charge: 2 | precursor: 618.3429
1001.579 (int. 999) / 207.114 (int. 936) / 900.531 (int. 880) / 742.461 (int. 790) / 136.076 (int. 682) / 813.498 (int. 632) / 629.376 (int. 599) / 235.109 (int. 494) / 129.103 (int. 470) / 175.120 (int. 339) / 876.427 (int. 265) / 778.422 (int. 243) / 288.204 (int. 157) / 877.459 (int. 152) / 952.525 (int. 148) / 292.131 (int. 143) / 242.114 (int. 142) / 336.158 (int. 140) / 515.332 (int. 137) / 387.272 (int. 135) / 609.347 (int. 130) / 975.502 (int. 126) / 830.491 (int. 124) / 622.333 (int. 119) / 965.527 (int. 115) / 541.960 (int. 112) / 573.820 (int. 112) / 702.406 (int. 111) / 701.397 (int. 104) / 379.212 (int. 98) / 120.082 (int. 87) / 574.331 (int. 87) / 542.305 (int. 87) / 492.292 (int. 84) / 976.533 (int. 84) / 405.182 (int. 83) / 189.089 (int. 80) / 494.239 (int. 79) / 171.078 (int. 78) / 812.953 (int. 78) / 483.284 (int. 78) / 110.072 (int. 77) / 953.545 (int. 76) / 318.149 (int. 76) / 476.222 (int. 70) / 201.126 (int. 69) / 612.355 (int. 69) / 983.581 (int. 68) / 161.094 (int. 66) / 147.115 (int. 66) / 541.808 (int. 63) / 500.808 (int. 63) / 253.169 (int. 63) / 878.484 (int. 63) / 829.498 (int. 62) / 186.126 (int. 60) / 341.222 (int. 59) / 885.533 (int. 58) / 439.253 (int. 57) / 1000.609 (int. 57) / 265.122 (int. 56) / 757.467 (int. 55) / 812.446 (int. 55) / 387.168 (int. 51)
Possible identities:
#1 AYTSALNQVIR - very high
Theoretical neutral mass: 1234.6670 Da | Precursor mass error: +3.4 ppm | Share of listed intensity explained: 64% | Protein: Electron transfer flavoprotein subunit alpha (DEACI_0460, A0A8S0WVS4) | Residues: 77-87 | Taxon: Acididesulfobacillus acetoxydans | Neutral mass: 1234.671 Da | Cleavage: one end was not made by the enzyme | Residues the ladder does not order: A1-Y2
Annotation: [(175.120, "y1"), (288.204, "y2"), (387.272, "y3"), (515.332, "y4"), (629.376, "y5"), (742.461, "y6"), (813.498, "y7"), (900.531, "y8"), (1001.579, "y9"), (235.109, "b2"), (336.158, "b3"), (612.355, "y5-NH3"), (492.292, "y9-H2O²⁺"), (573.820, "y10-H2O²⁺"), (318.149, "b3-H2O"), (405.182, "b4-H2O"), (207.114, "a2"), (161.094, "internal-TS-CO"), (171.078, "internal-TS-H2O"), (189.089, "internal-TS"), (265.122, "internal-YT"), (341.222, "internal-QVI"), (136.076, "imm. Y")]

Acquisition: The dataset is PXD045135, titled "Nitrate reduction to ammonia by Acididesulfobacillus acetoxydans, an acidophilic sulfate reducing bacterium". The sample was taken from Acididesulfobacillus acetoxydans. The sample: strain: DSM 29876; material: cells; medium: anoxic basal medium with glycerol and yeast extract; time: mid-exponential phase; treatment: nitrate as electron acceptor (20 mM nitrate). Protein cleavage by trypsin. MS2 spectra: HCD, acquired on Orbitrap Exploris 480.